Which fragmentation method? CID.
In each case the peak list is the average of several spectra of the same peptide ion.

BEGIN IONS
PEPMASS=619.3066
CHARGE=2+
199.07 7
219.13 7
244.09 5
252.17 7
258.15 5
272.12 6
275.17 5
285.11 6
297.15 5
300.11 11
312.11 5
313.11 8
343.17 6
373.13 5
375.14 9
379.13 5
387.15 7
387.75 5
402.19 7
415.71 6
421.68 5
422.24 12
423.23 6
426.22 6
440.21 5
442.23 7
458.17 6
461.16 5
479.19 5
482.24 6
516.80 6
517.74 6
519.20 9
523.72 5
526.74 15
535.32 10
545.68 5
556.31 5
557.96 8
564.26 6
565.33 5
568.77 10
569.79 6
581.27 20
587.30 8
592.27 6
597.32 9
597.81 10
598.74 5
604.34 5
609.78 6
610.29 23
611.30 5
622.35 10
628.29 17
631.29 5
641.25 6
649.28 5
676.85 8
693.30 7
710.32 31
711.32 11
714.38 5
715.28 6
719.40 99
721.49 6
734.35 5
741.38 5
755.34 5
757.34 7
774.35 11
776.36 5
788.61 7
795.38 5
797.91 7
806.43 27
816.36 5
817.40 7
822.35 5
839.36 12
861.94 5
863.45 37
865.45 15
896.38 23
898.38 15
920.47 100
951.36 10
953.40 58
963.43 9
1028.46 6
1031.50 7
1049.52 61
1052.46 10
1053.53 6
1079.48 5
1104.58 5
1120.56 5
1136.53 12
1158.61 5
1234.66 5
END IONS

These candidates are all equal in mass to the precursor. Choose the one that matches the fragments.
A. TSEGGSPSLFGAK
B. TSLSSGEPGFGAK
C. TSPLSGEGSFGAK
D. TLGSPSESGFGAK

Result: A, TSEGGSPSLFGAK. Matched b and y ions per candidate: 15 for A, 7 for B, 8 for C and 7 for D.

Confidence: very strong, 99%
Explained peaks: y3 275.17 | y4 422.24 | y5 535.32 | y6 622.35 | y7 719.40 | y8 806.43 | y9 863.45 | y10 920.47 | y11 1049.52 | y12 1136.53 | y12++ 568.77 | b4 375.14 | b6 519.20 | b9 816.36 | b10 963.43 | y3-NH3 258.15 | y6-H2O 604.34 | y9-H2O++ 423.23 | y11-H2O 1031.50 | b3-H2O 300.11 | parent-H2O++ 610.29 | internal EGG 244.09 | internal SPS 272.12